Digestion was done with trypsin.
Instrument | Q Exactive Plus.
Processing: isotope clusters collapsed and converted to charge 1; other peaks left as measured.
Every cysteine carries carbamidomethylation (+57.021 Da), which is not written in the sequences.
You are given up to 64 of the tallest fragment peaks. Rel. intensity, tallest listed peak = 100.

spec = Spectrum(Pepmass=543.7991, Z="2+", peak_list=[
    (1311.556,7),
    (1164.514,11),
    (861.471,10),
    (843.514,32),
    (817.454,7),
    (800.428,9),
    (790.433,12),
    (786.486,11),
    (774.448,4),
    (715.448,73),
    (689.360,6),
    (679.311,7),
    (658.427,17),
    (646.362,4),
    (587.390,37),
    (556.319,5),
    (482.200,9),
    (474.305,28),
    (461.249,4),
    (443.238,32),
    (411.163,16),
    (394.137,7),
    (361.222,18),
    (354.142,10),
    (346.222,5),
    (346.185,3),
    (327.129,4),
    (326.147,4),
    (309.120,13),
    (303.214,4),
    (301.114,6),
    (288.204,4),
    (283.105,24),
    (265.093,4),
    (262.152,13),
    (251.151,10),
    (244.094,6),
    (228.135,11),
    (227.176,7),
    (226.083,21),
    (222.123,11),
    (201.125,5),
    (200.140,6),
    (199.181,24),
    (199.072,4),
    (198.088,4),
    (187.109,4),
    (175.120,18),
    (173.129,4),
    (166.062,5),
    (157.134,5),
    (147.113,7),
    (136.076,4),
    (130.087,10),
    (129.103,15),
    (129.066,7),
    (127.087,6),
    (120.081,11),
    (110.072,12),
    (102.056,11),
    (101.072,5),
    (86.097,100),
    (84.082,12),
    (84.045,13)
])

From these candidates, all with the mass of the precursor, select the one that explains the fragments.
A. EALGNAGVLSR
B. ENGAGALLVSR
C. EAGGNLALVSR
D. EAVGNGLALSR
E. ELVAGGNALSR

Answer: B
Looking at matched b and y ions, we get 3 for A, 11 for B, 5 for C, 2 for D and 2 for E.

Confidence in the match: high
Fragment matches: y1 (175.120), y2 (262.152), y3 (361.222), y4 (474.305), y5 (587.390), y6 (658.427), y7 (715.448), y8 (786.486), y9 (843.514), b2 (244.094), b3 (301.114), b2-H2O (226.083), b3-H2O (283.105), b4-H2O (354.142), b5-H2O (411.163), b6-H2O (482.200), a1 (102.056), internal-GA-CO (101.072), internal-GA (129.066), internal-VS (187.109), internal-LL-CO (199.181), internal-LL (227.176), imm E-H2O (84.045), imm L/I (86.097)